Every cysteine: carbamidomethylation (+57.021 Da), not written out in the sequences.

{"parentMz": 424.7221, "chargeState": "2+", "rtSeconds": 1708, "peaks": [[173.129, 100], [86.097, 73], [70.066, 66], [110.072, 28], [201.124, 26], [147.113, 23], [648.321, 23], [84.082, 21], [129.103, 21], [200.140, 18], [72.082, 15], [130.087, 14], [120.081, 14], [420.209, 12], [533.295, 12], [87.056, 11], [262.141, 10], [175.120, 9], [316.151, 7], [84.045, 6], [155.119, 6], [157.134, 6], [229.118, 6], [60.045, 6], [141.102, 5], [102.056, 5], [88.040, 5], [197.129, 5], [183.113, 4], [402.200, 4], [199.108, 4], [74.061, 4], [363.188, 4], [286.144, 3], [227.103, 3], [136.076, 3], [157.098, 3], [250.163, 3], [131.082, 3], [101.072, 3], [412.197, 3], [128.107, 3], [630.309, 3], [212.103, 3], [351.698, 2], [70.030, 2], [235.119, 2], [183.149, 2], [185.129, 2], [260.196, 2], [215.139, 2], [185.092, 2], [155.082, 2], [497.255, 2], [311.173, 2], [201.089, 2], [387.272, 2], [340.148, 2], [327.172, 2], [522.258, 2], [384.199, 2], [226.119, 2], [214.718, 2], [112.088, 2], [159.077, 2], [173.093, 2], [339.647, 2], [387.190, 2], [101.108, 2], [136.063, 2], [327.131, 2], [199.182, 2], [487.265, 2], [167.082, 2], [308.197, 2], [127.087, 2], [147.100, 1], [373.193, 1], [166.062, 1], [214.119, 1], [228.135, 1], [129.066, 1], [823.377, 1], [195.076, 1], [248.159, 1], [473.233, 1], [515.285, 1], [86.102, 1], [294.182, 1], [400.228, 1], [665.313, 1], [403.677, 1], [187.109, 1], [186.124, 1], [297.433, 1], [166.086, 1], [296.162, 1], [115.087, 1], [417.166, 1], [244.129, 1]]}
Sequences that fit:
1) SLDLGTDK | 0.99
Monoisotopic mass: 847.4287 Da
Precursor error: +1.1 ppm
Share of listed intensity explained: 55%
Cleavages seen: 6 of 7
Species: Homo sapiens
Termini: one end was not made by the enzyme
Order not fixed by the main ion series: S1-L2
Ions assigned: a1 (60.045), T immonium (74.061), K-NH3 immonium (84.082), L/I immonium (86.097), D immonium (88.040), K immonium (101.108), y1-H2O (129.103), y1-NH3 (130.087), GT-CO internal (131.082), y1 (147.113), GT internal (159.077), a2 (173.129), b2-H2O (183.113), b2 (201.124), LD internal (229.118), y2-H2O (244.129), y2 (262.141), b3 (316.151), y3 (363.188), DLGT internal (387.190), y4-H2O (402.200), y4 (420.209), y5-H2O (515.285), y5 (533.295), y6-H2O (630.309), y6 (648.321)

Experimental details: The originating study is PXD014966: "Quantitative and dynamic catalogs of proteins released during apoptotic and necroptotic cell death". The material is from Homo sapiens. Conditions of this sample: time: 1 h; method: label-free. The peptides result from digestion with trypsin. Fragmentation: HCD.